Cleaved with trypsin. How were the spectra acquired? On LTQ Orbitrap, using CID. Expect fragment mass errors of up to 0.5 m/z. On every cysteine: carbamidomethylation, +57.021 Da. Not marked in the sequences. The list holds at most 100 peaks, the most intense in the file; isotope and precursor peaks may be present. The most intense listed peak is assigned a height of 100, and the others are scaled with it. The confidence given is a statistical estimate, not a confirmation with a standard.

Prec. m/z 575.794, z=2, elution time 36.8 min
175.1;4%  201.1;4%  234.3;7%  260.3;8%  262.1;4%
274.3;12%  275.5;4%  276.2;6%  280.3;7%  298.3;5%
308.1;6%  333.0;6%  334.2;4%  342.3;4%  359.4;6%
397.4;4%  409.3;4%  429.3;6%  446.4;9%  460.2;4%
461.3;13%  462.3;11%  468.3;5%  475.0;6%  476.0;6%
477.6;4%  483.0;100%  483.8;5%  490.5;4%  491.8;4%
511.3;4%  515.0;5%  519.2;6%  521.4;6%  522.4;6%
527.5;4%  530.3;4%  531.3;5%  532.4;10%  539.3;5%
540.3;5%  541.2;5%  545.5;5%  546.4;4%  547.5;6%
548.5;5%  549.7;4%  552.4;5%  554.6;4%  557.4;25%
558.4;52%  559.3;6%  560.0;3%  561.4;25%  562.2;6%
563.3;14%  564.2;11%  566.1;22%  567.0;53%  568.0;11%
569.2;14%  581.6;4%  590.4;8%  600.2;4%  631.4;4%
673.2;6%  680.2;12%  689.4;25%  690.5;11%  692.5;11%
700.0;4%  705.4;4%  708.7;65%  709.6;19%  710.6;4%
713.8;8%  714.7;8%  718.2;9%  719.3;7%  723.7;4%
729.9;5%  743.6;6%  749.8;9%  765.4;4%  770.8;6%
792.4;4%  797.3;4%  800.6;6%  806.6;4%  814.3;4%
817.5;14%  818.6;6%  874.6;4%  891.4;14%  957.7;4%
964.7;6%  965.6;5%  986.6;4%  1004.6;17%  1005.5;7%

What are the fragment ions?
260.3: y2 +LK
359.4: y3 +V
446.4: y4 +S
561.4: y5 +D
689.4: y6 +Q
817.5: y7 +Q
483.0: y8^2 +F
462.3: b4
590.4: b5 +Q
705.4: b6 +D
792.4: b7 +S
891.4: b8 +V
1004.6: b9 +L
342.3: y3-NH3
567.0: prec-H2O^2
562.2: y5 isotope
690.5: y6 isotope
818.6: y7 isotope
1005.5: b9 isotope

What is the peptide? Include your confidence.
GEFQQDSVLK
Confidence in the match: firm

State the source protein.
Kin of IRRE-like protein 3 (Kirrel3, Q8BR86), residues 606 to 615.

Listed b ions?
b4, b5, b6, b7, b8 and b9.